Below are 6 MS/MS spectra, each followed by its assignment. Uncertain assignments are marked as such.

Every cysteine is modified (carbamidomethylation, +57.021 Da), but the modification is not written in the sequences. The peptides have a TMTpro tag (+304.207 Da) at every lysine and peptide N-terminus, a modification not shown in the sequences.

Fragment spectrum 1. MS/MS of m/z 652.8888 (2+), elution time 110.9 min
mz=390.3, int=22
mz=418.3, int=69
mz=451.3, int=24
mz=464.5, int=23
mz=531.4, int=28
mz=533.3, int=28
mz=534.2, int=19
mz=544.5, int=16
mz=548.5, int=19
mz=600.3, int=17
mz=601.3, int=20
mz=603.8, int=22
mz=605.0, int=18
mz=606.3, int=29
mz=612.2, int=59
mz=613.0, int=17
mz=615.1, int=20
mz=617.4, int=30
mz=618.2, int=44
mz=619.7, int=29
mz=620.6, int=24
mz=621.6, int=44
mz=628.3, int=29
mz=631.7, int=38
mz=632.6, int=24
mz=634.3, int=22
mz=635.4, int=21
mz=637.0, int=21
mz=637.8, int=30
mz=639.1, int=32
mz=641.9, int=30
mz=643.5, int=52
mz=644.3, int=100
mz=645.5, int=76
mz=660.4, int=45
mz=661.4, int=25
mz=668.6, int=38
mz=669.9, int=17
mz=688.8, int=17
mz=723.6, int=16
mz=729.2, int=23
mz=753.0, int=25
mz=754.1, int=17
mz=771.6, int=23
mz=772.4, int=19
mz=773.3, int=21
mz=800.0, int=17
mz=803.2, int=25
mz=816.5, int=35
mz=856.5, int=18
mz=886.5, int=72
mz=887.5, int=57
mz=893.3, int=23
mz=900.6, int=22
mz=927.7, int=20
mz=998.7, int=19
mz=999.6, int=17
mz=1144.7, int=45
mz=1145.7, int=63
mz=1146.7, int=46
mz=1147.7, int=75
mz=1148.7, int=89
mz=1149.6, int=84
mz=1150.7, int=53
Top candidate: IIEPVAAMR as its M+1 isotope
ID confidence: 0.99
Modified residues: only the fixed ones
Calculated mass: 1302.7654 Da
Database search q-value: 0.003
Protein's organism: Homo sapiens
Stretches of unproven order: P4-V5, M8-R9
Fragment assignments:
mz=390.3, int=22, ann=a(1)+
mz=418.3, int=69, ann=b(1)+
mz=451.3, int=24, ann=unassigned
mz=464.5, int=23, ann=unassigned
mz=531.4, int=28, ann=b(2)+
mz=533.3, int=28, ann=unassigned
mz=534.2, int=19, ann=unassigned
mz=544.5, int=16, ann=unassigned
mz=548.5, int=19, ann=unassigned
mz=600.3, int=17, ann=unassigned
mz=601.3, int=20, ann=unassigned
mz=603.8, int=22, ann=unassigned
mz=605.0, int=18, ann=unassigned
mz=606.3, int=29, ann=unassigned
mz=612.2, int=59, ann=unassigned
mz=613.0, int=17, ann=unassigned
mz=615.1, int=20, ann=unassigned
mz=617.4, int=30, ann=unassigned
mz=618.2, int=44, ann=unassigned
mz=619.7, int=29, ann=unassigned
mz=620.6, int=24, ann=unassigned
mz=621.6, int=44, ann=unassigned
mz=628.3, int=29, ann=unassigned
mz=631.7, int=38, ann=unassigned
mz=632.6, int=24, ann=unassigned
mz=634.3, int=22, ann=unassigned
mz=635.4, int=21, ann=unassigned
mz=637.0, int=21, ann=unassigned
mz=637.8, int=30, ann=unassigned
mz=639.1, int=32, ann=unassigned
mz=641.9, int=30, ann=unassigned
mz=643.5, int=52, ann=precursor-H2O++
mz=644.3, int=100, ann=y(6)+
mz=645.5, int=76, ann=unassigned
mz=660.4, int=45, ann=b(3)+
mz=661.4, int=25, ann=b(3)+ M+1
mz=668.6, int=38, ann=unassigned
mz=669.9, int=17, ann=unassigned
mz=688.8, int=17, ann=unassigned
mz=723.6, int=16, ann=unassigned
mz=729.2, int=23, ann=unassigned
mz=753.0, int=25, ann=unassigned
mz=754.1, int=17, ann=unassigned
mz=771.6, int=23, ann=unassigned
mz=772.4, int=19, ann=unassigned
mz=773.3, int=21, ann=y(7)+
mz=800.0, int=17, ann=unassigned
mz=803.2, int=25, ann=unassigned
mz=816.5, int=35, ann=unassigned
mz=856.5, int=18, ann=b(5)+
mz=886.5, int=72, ann=y(8)+
mz=887.5, int=57, ann=unassigned
mz=893.3, int=23, ann=unassigned
mz=900.6, int=22, ann=unassigned
mz=927.7, int=20, ann=b(6)+
mz=998.7, int=19, ann=b(7)+
mz=999.6, int=17, ann=unassigned
mz=1144.7, int=45, ann=unassigned
mz=1145.7, int=63, ann=unassigned
mz=1146.7, int=46, ann=unassigned
mz=1147.7, int=75, ann=unassigned
mz=1148.7, int=89, ann=unassigned
mz=1149.6, int=84, ann=unassigned
mz=1150.7, int=53, ann=unassigned

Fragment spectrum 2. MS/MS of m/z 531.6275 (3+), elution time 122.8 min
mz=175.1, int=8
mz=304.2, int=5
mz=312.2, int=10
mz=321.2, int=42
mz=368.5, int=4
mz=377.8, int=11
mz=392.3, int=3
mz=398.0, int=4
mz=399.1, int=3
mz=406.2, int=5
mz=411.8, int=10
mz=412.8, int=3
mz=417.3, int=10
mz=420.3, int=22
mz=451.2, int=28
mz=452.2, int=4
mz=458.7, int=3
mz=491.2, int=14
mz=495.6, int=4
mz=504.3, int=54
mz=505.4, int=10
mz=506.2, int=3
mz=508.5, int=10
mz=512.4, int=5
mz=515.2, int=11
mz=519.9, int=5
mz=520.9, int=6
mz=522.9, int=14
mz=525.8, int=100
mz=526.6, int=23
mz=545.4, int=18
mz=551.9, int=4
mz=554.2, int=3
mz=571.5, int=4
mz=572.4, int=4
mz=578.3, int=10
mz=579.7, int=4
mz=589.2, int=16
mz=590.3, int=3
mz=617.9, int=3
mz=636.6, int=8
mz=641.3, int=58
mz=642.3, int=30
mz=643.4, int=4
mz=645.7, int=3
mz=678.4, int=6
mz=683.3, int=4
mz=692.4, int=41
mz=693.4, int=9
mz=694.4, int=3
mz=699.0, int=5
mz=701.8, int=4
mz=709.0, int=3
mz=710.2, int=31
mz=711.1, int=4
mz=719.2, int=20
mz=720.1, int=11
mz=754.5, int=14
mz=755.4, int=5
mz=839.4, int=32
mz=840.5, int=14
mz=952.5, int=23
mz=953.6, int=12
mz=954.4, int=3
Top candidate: SVSNFLHSLER
ID confidence: 0.99
Modified residues: only the fixed ones
Calculated mass: 1591.8643 Da
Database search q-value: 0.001
Protein's organism: Homo sapiens
Stretches of unproven order: none
Fragment assignments:
mz=175.1, int=8, ann=y(1)+
mz=304.2, int=5, ann=y(2)+
mz=312.2, int=10, ann=y(5)-H2O++
mz=321.2, int=42, ann=y(5)++
mz=368.5, int=4, ann=unassigned
mz=377.8, int=11, ann=y(6)++
mz=392.3, int=3, ann=b(1)+
mz=398.0, int=4, ann=unassigned
mz=399.1, int=3, ann=unassigned
mz=406.2, int=5, ann=unassigned
mz=411.8, int=10, ann=unassigned
mz=412.8, int=3, ann=unassigned
mz=417.3, int=10, ann=y(3)+
mz=420.3, int=22, ann=b(5)++
mz=451.2, int=28, ann=y(7)++
mz=452.2, int=4, ann=unassigned
mz=458.7, int=3, ann=unassigned
mz=491.2, int=14, ann=b(2)+
mz=495.6, int=4, ann=unassigned
mz=504.3, int=54, ann=y(4)+
mz=505.4, int=10, ann=y(4)+ M+1
mz=506.2, int=3, ann=unassigned
mz=508.5, int=10, ann=y(8)++
mz=512.4, int=5, ann=unassigned
mz=515.2, int=11, ann=unassigned
mz=519.9, int=5, ann=unassigned
mz=520.9, int=6, ann=unassigned
mz=522.9, int=14, ann=unassigned
mz=525.8, int=100, ann=precursor-H2O+++
mz=526.6, int=23, ann=unassigned
mz=545.4, int=18, ann=b(7)++
mz=551.9, int=4, ann=y(9)++
mz=554.2, int=3, ann=unassigned
mz=571.5, int=4, ann=unassigned
mz=572.4, int=4, ann=unassigned
mz=578.3, int=10, ann=b(3)+
mz=579.7, int=4, ann=unassigned
mz=589.2, int=16, ann=b(8)++
mz=590.3, int=3, ann=unassigned
mz=617.9, int=3, ann=unassigned
mz=636.6, int=8, ann=unassigned
mz=641.3, int=58, ann=y(5)+
mz=642.3, int=30, ann=y(5)+ M+1
mz=643.4, int=4, ann=unassigned
mz=645.7, int=3, ann=unassigned
mz=678.4, int=6, ann=unassigned
mz=683.3, int=4, ann=unassigned
mz=692.4, int=41, ann=b(4)+
mz=693.4, int=9, ann=b(4)+ M+1
mz=694.4, int=3, ann=unassigned
mz=699.0, int=5, ann=unassigned
mz=701.8, int=4, ann=unassigned
mz=709.0, int=3, ann=unassigned
mz=710.2, int=31, ann=b(10)++
mz=711.1, int=4, ann=unassigned
mz=719.2, int=20, ann=unassigned
mz=720.1, int=11, ann=unassigned
mz=754.5, int=14, ann=y(6)+
mz=755.4, int=5, ann=y(6)+ M+1
mz=839.4, int=32, ann=b(5)+
mz=840.5, int=14, ann=b(5)+ M+1
mz=952.5, int=23, ann=b(6)+
mz=953.6, int=12, ann=b(6)+ M+1
mz=954.4, int=3, ann=unassigned

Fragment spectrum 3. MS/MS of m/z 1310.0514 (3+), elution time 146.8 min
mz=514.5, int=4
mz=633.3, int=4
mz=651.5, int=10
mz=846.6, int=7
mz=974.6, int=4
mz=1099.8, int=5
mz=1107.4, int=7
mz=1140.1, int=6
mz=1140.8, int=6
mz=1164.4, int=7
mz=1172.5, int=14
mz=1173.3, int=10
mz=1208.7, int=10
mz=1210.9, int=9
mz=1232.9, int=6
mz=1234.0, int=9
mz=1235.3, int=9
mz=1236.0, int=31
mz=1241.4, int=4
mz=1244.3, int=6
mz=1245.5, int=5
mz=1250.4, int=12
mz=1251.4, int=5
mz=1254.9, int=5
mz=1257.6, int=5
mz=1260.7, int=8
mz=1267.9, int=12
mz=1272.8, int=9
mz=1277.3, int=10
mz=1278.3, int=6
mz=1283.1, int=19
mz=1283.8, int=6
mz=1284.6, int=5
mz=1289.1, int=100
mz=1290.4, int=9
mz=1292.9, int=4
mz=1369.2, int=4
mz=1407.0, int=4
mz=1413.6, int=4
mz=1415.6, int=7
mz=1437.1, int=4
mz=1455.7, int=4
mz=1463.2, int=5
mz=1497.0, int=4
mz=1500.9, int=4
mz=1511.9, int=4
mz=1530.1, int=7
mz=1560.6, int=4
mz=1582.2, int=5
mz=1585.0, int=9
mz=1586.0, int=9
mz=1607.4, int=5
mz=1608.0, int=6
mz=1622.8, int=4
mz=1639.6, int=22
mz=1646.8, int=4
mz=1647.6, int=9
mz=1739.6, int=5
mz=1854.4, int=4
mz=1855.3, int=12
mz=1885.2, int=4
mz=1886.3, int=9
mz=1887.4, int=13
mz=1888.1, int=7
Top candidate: WELLQQM(ox)N(deam)VGTRPINLEPIFQGYIDSLK
ID confidence: 0.30
Other contenders: WELLQQM(ox)NVGTRPIN(deam)LEPIFQGYIDSLK, probability 0.25; WELLQQM(ox)NVGTRPINLEPIFQ(deam)GYIDSLK, probability 0.10; WELLQQM(ox)NVGTRPINLEPIFQGYIDSLK as its M+1 isotope, probability 0.10
Fragment assignments (top candidate):
mz=514.5, int=4, ann=unassigned
mz=633.3, int=4, ann=unassigned
mz=651.5, int=10, ann=y(3)+
mz=846.6, int=7, ann=b(4)+
mz=974.6, int=4, ann=b(5)+
mz=1099.8, int=5, ann=unassigned
mz=1107.4, int=7, ann=unassigned
mz=1140.1, int=6, ann=unassigned
mz=1140.8, int=6, ann=unassigned
mz=1164.4, int=7, ann=unassigned
mz=1172.5, int=14, ann=b(17)++
mz=1173.3, int=10, ann=unassigned
mz=1208.7, int=10, ann=unassigned
mz=1210.9, int=9, ann=unassigned
mz=1232.9, int=6, ann=unassigned
mz=1234.0, int=9, ann=unassigned
mz=1235.3, int=9, ann=unassigned
mz=1236.0, int=31, ann=unassigned
mz=1241.4, int=4, ann=unassigned
mz=1244.3, int=6, ann=unassigned
mz=1245.5, int=5, ann=unassigned
mz=1250.4, int=12, ann=unassigned
mz=1251.4, int=5, ann=unassigned
mz=1254.9, int=5, ann=unassigned
mz=1257.6, int=5, ann=unassigned
mz=1260.7, int=8, ann=unassigned
mz=1267.9, int=12, ann=unassigned
mz=1272.8, int=9, ann=unassigned
mz=1277.3, int=10, ann=unassigned
mz=1278.3, int=6, ann=unassigned
mz=1283.1, int=19, ann=y(20)++
mz=1283.8, int=6, ann=unassigned
mz=1284.6, int=5, ann=unassigned
mz=1289.1, int=100, ann=unassigned
mz=1290.4, int=9, ann=unassigned
mz=1292.9, int=4, ann=unassigned
mz=1369.2, int=4, ann=unassigned
mz=1407.0, int=4, ann=unassigned
mz=1413.6, int=4, ann=unassigned
mz=1415.6, int=7, ann=b(21)++
mz=1437.1, int=4, ann=unassigned
mz=1455.7, int=4, ann=unassigned
mz=1463.2, int=5, ann=unassigned
mz=1497.0, int=4, ann=unassigned
mz=1500.9, int=4, ann=unassigned
mz=1511.9, int=4, ann=unassigned
mz=1530.1, int=7, ann=unassigned
mz=1560.6, int=4, ann=unassigned
mz=1582.2, int=5, ann=unassigned
mz=1585.0, int=9, ann=y(11)+
mz=1586.0, int=9, ann=y(11)+ M+1
mz=1607.4, int=5, ann=unassigned
mz=1608.0, int=6, ann=unassigned
mz=1622.8, int=4, ann=unassigned
mz=1639.6, int=22, ann=b(25)++
mz=1646.8, int=4, ann=unassigned
mz=1647.6, int=9, ann=unassigned
mz=1739.6, int=5, ann=b(27)++
mz=1854.4, int=4, ann=unassigned
mz=1855.3, int=12, ann=unassigned
mz=1885.2, int=4, ann=unassigned
mz=1886.3, int=9, ann=unassigned
mz=1887.4, int=13, ann=unassigned
mz=1888.1, int=7, ann=unassigned

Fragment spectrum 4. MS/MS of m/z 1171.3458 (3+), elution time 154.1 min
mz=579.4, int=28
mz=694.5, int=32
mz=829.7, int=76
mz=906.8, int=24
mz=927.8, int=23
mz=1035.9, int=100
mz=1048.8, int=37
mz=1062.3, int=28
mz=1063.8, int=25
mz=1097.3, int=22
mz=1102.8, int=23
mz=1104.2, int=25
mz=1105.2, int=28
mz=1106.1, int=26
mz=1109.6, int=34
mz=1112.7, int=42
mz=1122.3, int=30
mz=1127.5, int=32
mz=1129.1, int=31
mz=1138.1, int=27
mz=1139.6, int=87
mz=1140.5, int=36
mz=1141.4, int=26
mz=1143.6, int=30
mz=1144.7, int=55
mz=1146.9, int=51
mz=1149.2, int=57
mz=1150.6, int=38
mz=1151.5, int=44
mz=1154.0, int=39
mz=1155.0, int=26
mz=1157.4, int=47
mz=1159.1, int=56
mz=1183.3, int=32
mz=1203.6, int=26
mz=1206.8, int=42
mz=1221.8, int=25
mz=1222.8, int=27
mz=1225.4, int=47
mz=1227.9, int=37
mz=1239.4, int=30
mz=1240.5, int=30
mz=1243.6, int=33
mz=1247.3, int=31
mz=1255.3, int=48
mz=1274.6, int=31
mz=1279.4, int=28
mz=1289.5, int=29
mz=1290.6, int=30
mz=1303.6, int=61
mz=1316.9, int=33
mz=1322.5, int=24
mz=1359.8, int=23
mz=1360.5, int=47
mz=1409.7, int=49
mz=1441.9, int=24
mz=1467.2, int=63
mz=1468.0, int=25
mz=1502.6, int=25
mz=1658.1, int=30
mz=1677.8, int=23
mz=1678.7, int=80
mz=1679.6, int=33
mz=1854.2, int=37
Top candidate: LAN(deam)QFAIYKPVTDFFLQLVDAGK
ID confidence: 0.75
Other contenders: LANQ(deam)FAIYKPVTDFFLQLVDAGK, probability 0.15
Protein's organism: Homo sapiens
Fragment assignments (top candidate):
mz=579.4, int=28, ann=y(3)+
mz=694.5, int=32, ann=y(4)+
mz=829.7, int=76, ann=y(12)++
mz=906.8, int=24, ann=y(6)+
mz=927.8, int=23, ann=y(14)++ or y(19)+++
mz=1035.9, int=100, ann=b(13)++
mz=1048.8, int=37, ann=unassigned
mz=1062.3, int=28, ann=unassigned
mz=1063.8, int=25, ann=b(7)+
mz=1097.3, int=22, ann=unassigned
mz=1102.8, int=23, ann=unassigned
mz=1104.2, int=25, ann=unassigned
mz=1105.2, int=28, ann=unassigned
mz=1106.1, int=26, ann=unassigned
mz=1109.6, int=34, ann=b(14)++
mz=1112.7, int=42, ann=unassigned
mz=1122.3, int=30, ann=unassigned
mz=1127.5, int=32, ann=unassigned
mz=1129.1, int=31, ann=unassigned
mz=1138.1, int=27, ann=unassigned
mz=1139.6, int=87, ann=unassigned
mz=1140.5, int=36, ann=unassigned
mz=1141.4, int=26, ann=unassigned
mz=1143.6, int=30, ann=y(15)++
mz=1144.7, int=55, ann=unassigned
mz=1146.9, int=51, ann=unassigned
mz=1149.2, int=57, ann=unassigned
mz=1150.6, int=38, ann=unassigned
mz=1151.5, int=44, ann=unassigned
mz=1154.0, int=39, ann=unassigned
mz=1155.0, int=26, ann=unassigned
mz=1157.4, int=47, ann=unassigned
mz=1159.1, int=56, ann=unassigned
mz=1183.3, int=32, ann=b(15)++
mz=1203.6, int=26, ann=unassigned
mz=1206.8, int=42, ann=unassigned
mz=1221.8, int=25, ann=unassigned
mz=1222.8, int=27, ann=unassigned
mz=1225.4, int=47, ann=y(16)++
mz=1227.9, int=37, ann=unassigned
mz=1239.4, int=30, ann=unassigned
mz=1240.5, int=30, ann=unassigned
mz=1243.6, int=33, ann=unassigned
mz=1247.3, int=31, ann=unassigned
mz=1255.3, int=48, ann=unassigned
mz=1274.6, int=31, ann=unassigned
mz=1279.4, int=28, ann=unassigned
mz=1289.5, int=29, ann=unassigned
mz=1290.6, int=30, ann=unassigned
mz=1303.6, int=61, ann=b(17)++
mz=1316.9, int=33, ann=unassigned
mz=1322.5, int=24, ann=unassigned
mz=1359.8, int=23, ann=unassigned
mz=1360.5, int=47, ann=b(18)++
mz=1409.7, int=49, ann=b(19)++
mz=1441.9, int=24, ann=y(10)+
mz=1467.2, int=63, ann=b(20)++
mz=1468.0, int=25, ann=unassigned
mz=1502.6, int=25, ann=unassigned
mz=1658.1, int=30, ann=y(12)+
mz=1677.8, int=23, ann=unassigned
mz=1678.7, int=80, ann=unassigned
mz=1679.6, int=33, ann=unassigned
mz=1854.2, int=37, ann=y(14)+

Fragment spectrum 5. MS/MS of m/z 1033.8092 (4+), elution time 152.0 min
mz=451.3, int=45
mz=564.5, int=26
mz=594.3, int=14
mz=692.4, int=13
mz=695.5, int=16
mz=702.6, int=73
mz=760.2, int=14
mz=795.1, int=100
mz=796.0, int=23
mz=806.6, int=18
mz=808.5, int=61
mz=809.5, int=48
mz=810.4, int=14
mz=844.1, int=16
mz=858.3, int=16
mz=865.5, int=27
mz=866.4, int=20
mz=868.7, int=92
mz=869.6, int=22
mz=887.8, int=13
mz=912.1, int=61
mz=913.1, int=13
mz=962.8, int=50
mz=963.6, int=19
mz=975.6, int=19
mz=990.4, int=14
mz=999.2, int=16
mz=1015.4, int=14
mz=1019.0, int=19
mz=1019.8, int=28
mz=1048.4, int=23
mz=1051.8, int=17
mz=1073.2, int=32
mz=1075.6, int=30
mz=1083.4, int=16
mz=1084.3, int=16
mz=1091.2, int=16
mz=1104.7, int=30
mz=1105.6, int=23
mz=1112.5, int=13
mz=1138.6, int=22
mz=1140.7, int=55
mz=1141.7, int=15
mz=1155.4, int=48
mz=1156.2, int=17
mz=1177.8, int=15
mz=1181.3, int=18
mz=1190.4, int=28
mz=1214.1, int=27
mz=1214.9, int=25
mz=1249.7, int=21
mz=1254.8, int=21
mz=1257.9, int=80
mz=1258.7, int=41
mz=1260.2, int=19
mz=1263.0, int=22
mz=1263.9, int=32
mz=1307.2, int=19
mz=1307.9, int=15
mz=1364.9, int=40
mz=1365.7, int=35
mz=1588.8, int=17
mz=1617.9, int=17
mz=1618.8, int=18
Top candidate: AFATLGPITNLDVSFNELTSFPTEGLN(deam)GLNQLK as its M+1 isotope
ID confidence: 0.85
Modified residues: deamidation on N27
Calculated mass: 4130.2073 Da
Protein's organism: Homo sapiens
Stretches of unproven order: A1-A3, P7-I8, T9-L11, N16-E17, P22-L29
Fragment assignments:
mz=451.3, int=45, ann=y(1)+
mz=564.5, int=26, ann=y(2)+
mz=594.3, int=14, ann=b(3)+
mz=692.4, int=13, ann=y(3)+
mz=695.5, int=16, ann=b(4)+
mz=702.6, int=73, ann=b(11)++
mz=760.2, int=14, ann=unassigned
mz=795.1, int=100, ann=y(12)++
mz=796.0, int=23, ann=unassigned
mz=806.6, int=18, ann=y(4)+
mz=808.5, int=61, ann=b(5)+
mz=809.5, int=48, ann=unassigned
mz=810.4, int=14, ann=unassigned
mz=844.1, int=16, ann=unassigned
mz=858.3, int=16, ann=unassigned
mz=865.5, int=27, ann=b(6)+
mz=866.4, int=20, ann=b(6)+ M+1
mz=868.7, int=92, ann=y(13)++
mz=869.6, int=22, ann=unassigned
mz=887.8, int=13, ann=unassigned
mz=912.1, int=61, ann=y(14)++
mz=913.1, int=13, ann=unassigned
mz=962.8, int=50, ann=y(15)++ or b(7)+
mz=963.6, int=19, ann=unassigned
mz=975.6, int=19, ann=unassigned
mz=990.4, int=14, ann=unassigned
mz=999.2, int=16, ann=unassigned
mz=1015.4, int=14, ann=unassigned
mz=1019.0, int=19, ann=y(16)++
mz=1019.8, int=28, ann=unassigned
mz=1048.4, int=23, ann=b(17)++
mz=1051.8, int=17, ann=unassigned
mz=1073.2, int=32, ann=unassigned
mz=1075.6, int=30, ann=b(8)+
mz=1083.4, int=16, ann=unassigned
mz=1084.3, int=16, ann=unassigned
mz=1091.2, int=16, ann=unassigned
mz=1104.7, int=30, ann=b(18)++
mz=1105.6, int=23, ann=unassigned
mz=1112.5, int=13, ann=unassigned
mz=1138.6, int=22, ann=unassigned
mz=1140.7, int=55, ann=y(18)++
mz=1141.7, int=15, ann=unassigned
mz=1155.4, int=48, ann=b(19)++
mz=1156.2, int=17, ann=unassigned
mz=1177.8, int=15, ann=unassigned
mz=1181.3, int=18, ann=unassigned
mz=1190.4, int=28, ann=unassigned
mz=1214.1, int=27, ann=y(19)++
mz=1214.9, int=25, ann=unassigned
mz=1249.7, int=21, ann=unassigned
mz=1254.8, int=21, ann=unassigned
mz=1257.9, int=80, ann=y(20)++
mz=1258.7, int=41, ann=unassigned
mz=1260.2, int=19, ann=unassigned
mz=1263.0, int=22, ann=unassigned
mz=1263.9, int=32, ann=unassigned
mz=1307.2, int=19, ann=y(21)++
mz=1307.9, int=15, ann=unassigned
mz=1364.9, int=40, ann=y(22)++
mz=1365.7, int=35, ann=unassigned
mz=1588.8, int=17, ann=y(12)+
mz=1617.9, int=17, ann=b(13)+
mz=1618.8, int=18, ann=b(13)+ M+1

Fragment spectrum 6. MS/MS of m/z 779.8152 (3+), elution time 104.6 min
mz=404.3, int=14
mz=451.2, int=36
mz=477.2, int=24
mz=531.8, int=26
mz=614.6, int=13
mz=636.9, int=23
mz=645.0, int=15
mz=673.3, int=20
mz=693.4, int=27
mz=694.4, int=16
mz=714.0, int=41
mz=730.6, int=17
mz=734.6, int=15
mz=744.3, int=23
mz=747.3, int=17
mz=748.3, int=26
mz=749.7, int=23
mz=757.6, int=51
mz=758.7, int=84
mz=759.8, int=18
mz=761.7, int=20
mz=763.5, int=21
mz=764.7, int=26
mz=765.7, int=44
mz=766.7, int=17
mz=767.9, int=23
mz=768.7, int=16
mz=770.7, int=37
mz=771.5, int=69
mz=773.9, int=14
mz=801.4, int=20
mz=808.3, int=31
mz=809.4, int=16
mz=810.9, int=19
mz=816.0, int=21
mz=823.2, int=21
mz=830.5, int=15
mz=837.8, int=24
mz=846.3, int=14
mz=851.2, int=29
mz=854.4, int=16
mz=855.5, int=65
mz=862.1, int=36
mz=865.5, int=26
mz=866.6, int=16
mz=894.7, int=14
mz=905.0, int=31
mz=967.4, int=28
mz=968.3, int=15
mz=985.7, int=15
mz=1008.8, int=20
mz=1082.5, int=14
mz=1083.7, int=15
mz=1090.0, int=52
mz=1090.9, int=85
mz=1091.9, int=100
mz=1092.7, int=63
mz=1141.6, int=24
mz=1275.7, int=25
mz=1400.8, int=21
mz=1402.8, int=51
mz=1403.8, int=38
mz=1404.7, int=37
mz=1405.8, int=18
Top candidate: VLIKPEIQN(deam)NQK
ID confidence: 0.50
Other contenders: VLIKPEIQNN(deam)QK, probability 0.10; VLIKPEIQNNQ(deam)K, probability 0.05
Same sequence; the site is what is uncertain.
Fragment assignments (top candidate):
mz=404.3, int=14, ann=b(1)+
mz=451.2, int=36, ann=y(1)+
mz=477.2, int=24, ann=unassigned
mz=531.8, int=26, ann=b(4)++
mz=614.6, int=13, ann=unassigned
mz=636.9, int=23, ann=unassigned
mz=645.0, int=15, ann=b(6)++
mz=673.3, int=20, ann=unassigned
mz=693.4, int=27, ann=y(3)+
mz=694.4, int=16, ann=y(3)+ M+1
mz=714.0, int=41, ann=unassigned
mz=730.6, int=17, ann=unassigned
mz=734.6, int=15, ann=unassigned
mz=744.3, int=23, ann=unassigned
mz=747.3, int=17, ann=unassigned
mz=748.3, int=26, ann=unassigned
mz=749.7, int=23, ann=unassigned
mz=757.6, int=51, ann=unassigned
mz=758.7, int=84, ann=unassigned
mz=759.8, int=18, ann=unassigned
mz=761.7, int=20, ann=unassigned
mz=763.5, int=21, ann=unassigned
mz=764.7, int=26, ann=unassigned
mz=765.7, int=44, ann=b(8)++
mz=766.7, int=17, ann=unassigned
mz=767.9, int=23, ann=unassigned
mz=768.7, int=16, ann=unassigned
mz=770.7, int=37, ann=unassigned
mz=771.5, int=69, ann=unassigned
mz=773.9, int=14, ann=precursor-H2O+++
mz=801.4, int=20, ann=unassigned
mz=808.3, int=31, ann=y(4)+
mz=809.4, int=16, ann=y(4)+ M+1
mz=810.9, int=19, ann=unassigned
mz=816.0, int=21, ann=unassigned
mz=823.2, int=21, ann=b(9)++
mz=830.5, int=15, ann=unassigned
mz=837.8, int=24, ann=unassigned
mz=846.3, int=14, ann=unassigned
mz=851.2, int=29, ann=unassigned
mz=854.4, int=16, ann=y(9)++
mz=855.5, int=65, ann=unassigned
mz=862.1, int=36, ann=unassigned
mz=865.5, int=26, ann=unassigned
mz=866.6, int=16, ann=unassigned
mz=894.7, int=14, ann=unassigned
mz=905.0, int=31, ann=unassigned
mz=967.4, int=28, ann=y(11)++
mz=968.3, int=15, ann=unassigned
mz=985.7, int=15, ann=unassigned
mz=1008.8, int=20, ann=unassigned
mz=1082.5, int=14, ann=unassigned
mz=1083.7, int=15, ann=unassigned
mz=1090.0, int=52, ann=unassigned
mz=1090.9, int=85, ann=unassigned
mz=1091.9, int=100, ann=unassigned
mz=1092.7, int=63, ann=unassigned
mz=1141.6, int=24, ann=unassigned
mz=1275.7, int=25, ann=y(8)+
mz=1400.8, int=21, ann=unassigned
mz=1402.8, int=51, ann=unassigned
mz=1403.8, int=38, ann=unassigned
mz=1404.7, int=37, ann=unassigned
mz=1405.8, int=18, ann=unassigned

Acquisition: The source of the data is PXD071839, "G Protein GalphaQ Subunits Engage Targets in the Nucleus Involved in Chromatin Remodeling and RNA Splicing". The biological material was derived from Homo sapiens. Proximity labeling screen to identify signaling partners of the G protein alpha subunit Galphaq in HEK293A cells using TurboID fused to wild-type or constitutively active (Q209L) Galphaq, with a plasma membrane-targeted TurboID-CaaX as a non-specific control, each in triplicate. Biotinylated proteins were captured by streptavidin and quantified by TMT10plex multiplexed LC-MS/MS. Sample details: strain: HEK293A; material: cells; extract: streptavidin pulldown of biotinylated proteins; multiplexed conditions: Galphaq(Q209L)-TurboID, Galphaq(wild type)-TurboID, TurboID-CaaX control. Digestion: trypsin. Spectra were recorded on Orbitrap Fusion using CID fragmentation. Fragment masses are of low resolution, good to about 0.5 m/z.